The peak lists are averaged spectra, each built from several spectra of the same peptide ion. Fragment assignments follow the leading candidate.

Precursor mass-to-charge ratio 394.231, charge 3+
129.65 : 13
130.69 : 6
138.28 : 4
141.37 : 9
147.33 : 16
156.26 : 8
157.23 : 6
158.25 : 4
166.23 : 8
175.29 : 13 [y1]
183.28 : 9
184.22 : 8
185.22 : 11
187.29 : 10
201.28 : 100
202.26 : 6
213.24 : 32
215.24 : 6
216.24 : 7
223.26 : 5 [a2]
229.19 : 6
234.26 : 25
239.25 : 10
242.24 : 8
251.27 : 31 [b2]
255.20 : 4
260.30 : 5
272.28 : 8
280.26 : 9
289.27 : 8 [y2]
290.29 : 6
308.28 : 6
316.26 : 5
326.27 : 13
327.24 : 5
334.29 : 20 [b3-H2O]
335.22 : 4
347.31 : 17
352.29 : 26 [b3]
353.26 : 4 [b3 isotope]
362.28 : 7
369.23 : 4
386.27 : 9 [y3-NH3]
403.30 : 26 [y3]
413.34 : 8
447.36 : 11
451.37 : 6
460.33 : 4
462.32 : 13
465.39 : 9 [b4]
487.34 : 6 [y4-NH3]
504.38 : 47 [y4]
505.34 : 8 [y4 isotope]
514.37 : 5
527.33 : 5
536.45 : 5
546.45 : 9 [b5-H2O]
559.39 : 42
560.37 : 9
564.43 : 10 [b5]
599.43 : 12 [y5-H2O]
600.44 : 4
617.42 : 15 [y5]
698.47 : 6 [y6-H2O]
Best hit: LHTLVLTNNR (almost certain)
Intensity explained: 34%

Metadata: Derived from Zea mays. The experiment used HCD for fragmentation. Fragment tolerance: 0.5 m/z.